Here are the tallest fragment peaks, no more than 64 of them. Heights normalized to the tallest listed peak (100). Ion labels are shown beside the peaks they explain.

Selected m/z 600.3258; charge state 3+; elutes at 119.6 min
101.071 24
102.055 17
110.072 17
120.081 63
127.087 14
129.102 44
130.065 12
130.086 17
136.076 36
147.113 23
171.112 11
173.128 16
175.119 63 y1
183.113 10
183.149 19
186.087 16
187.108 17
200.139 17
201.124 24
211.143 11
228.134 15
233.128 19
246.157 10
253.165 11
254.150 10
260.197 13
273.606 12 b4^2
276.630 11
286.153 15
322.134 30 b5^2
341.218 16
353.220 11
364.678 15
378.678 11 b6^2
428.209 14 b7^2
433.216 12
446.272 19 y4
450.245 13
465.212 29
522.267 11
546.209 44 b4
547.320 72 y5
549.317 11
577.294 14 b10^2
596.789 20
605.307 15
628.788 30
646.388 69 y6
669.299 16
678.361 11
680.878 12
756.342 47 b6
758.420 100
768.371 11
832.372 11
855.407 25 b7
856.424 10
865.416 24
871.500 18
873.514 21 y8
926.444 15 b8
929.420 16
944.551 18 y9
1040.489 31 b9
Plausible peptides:
1) RDNC(cam)PLVANLVTASLR	almost certain, 99%
Mods: carbamidomethylation on C4
Calculated monoisotopic mass: 1797.9520 Da
Error: +2.0 ppm
Precursor neutral mass: 1797.956 Da
Order taken from the database: R1-C4, A13-L15

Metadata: The material is from Homo sapiens. Experimental condition: strain: primary erythroid progenitor (CFU-E) cells; material: whole cell lysate; clinical group: healthy donor; treatment: unstimulated, growth factor deprived; method: label-free LC-MS/MS, Q Exactive. For digestion, trypsin was used. The technique used to fragment the peptides was HCD.